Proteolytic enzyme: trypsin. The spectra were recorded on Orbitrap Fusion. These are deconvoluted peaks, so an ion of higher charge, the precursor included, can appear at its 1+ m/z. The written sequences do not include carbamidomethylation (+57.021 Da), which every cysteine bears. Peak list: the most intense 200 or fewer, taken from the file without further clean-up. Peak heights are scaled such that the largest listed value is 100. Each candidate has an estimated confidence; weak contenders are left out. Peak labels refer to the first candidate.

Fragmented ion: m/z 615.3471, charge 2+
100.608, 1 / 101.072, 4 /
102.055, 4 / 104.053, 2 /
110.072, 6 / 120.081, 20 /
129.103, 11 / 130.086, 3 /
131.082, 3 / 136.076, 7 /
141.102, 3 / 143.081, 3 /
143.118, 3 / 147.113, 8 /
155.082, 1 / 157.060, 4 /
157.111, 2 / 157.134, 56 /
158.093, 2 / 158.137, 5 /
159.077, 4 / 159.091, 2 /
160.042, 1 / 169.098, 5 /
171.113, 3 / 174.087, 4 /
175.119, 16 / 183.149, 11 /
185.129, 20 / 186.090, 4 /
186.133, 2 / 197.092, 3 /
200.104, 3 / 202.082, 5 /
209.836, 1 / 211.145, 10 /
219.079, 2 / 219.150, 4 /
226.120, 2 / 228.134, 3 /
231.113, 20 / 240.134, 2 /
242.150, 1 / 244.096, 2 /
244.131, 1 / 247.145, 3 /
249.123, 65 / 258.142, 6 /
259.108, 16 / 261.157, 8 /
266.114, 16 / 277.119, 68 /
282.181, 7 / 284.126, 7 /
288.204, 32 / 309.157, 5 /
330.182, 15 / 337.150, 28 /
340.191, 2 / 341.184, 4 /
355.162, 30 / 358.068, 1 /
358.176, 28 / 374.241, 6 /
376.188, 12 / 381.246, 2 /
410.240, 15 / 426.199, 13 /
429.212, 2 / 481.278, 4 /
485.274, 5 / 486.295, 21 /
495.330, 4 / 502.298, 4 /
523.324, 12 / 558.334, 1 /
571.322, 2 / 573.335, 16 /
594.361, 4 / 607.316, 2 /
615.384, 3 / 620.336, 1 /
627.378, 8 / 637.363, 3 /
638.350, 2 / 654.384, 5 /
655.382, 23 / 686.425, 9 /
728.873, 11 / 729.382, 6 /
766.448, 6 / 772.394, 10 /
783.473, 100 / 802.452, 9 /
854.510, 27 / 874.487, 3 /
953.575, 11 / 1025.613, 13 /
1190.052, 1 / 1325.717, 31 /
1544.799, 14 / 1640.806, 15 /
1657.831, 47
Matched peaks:
147.113	y1 +K
261.157	y2 +N
374.241	y3 +L
502.298	y4 +Q
573.335	y5 +A
686.425	y6 +L
783.473	y7 +P
854.510	y8 +A
953.575	y9 +V
277.119	b2 +EF
376.188	b3 +V
129.103	y1-H2O
130.086	y1-NH3
244.131	y2-NH3
485.274	y4-NH3
766.448	y7-NH3
259.108	b2-H2O
358.176	b3-H2O
429.212	b4-H2O
102.055	a1
249.123	a2
282.181	internal-APL
410.240	internal-PLAQ
523.324	internal-PLAQL
101.072	immonium Q
120.081	immonium F
Peptide candidates:
1. EFVAPLAQLNK (confidence 99%)
Elemental formula: C57H92N14O16; Monoisotopic mass: 1228.6816 Da; Precursor error: -1.6 ppm; Matched intensity: 42%; Bonds covered: 9 of 10; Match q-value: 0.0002; Residues whose order the peaks leave open: E1-F2